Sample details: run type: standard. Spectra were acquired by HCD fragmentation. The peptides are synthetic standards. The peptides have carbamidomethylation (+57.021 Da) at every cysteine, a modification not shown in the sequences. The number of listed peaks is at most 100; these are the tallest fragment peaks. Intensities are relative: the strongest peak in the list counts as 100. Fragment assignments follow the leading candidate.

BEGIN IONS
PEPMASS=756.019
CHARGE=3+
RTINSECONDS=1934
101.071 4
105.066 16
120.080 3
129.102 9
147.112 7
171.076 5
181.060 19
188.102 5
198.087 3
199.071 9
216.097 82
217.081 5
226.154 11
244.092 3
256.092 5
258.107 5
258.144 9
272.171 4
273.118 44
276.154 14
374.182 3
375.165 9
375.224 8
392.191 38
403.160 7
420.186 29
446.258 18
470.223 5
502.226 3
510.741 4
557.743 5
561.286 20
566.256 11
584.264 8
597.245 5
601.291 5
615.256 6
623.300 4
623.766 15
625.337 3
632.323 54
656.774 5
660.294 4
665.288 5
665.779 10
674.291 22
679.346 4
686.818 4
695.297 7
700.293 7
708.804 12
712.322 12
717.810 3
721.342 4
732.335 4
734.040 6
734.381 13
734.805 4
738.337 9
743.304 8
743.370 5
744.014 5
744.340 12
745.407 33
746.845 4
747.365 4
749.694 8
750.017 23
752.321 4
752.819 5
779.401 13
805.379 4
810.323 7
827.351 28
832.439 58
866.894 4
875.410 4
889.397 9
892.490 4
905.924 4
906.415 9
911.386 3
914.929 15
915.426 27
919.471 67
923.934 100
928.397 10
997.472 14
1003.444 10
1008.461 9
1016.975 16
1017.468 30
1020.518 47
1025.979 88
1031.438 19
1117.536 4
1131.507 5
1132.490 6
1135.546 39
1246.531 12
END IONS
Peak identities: [(923.934, "y17 2+"), (1025.979, "y19 2+"), (216.097, "b2"), (919.471, "y9"), (832.439, "y8"), (632.323, "y6"), (1020.518, "y10"), (273.118, "b3"), (1135.546, "y11"), (392.191, "a4"), (745.407, "y7"), (1017.468, "y19-NH3 2+"), (420.186, "b4"), (915.426, "y17-NH3 2+"), (750.017, "parent-H2O 3+"), (674.291, "b12 2+"), (561.286, "y5"), (446.258, "y4"), (1016.975, "y19-H2O 2+"), (623.766, "b11 2+"), (914.929, "y17-H2O 2+"), (276.154, "y2"), (997.472, "y18 2+"), (708.804, "b13-H2O 2+"), (712.322, "internal-PKEDNQ"), (1246.531, "b11"), (226.154, "internal-PK"), (566.256, "b10 2+"), (665.779, "b12-NH3 2+"), (1003.444, "b9"), (258.144, "y2-H2O"), (199.071, "b2-NH3"), (889.397, "b8"), (129.102, "y1-H2O"), (375.224, "y3"), (584.264, "internal-PKEDN"), (147.112, "y1"), (403.160, "b4-NH3"), (615.256, "b11-NH3 2+"), (1131.507, "b10"), (665.288, "b12-H2O 2+"), (470.223, "internal-PKED"), (752.819, "b14-H2O 2+ 13C"), (256.092, "b3-NH3"), (217.081, "internal-DT"), (188.102, "a2"), (258.107, "internal-ADA"), (557.743, "b10-NH3 2+"), (866.894, "y16-NH3 2+"), (875.410, "y16 2+"), (752.321, "b14-H2O 2+"), (746.845, "y14 2+"), (1117.536, "y11-H2O"), (101.071, "immonium Q"), (623.300, "y12-H2O 2+"), (198.087, "b2-H2O"), (244.092, "internal-QD"), (717.810, "b13 2+"), (502.226, "b9 2+"), (120.080, "immonium F")]
ID: SQGFPKEDNQDTSSLADAVEK - secure
PTMs: none
Elemental formula: C94H148N26O39
Observed mass: 2265.035 Da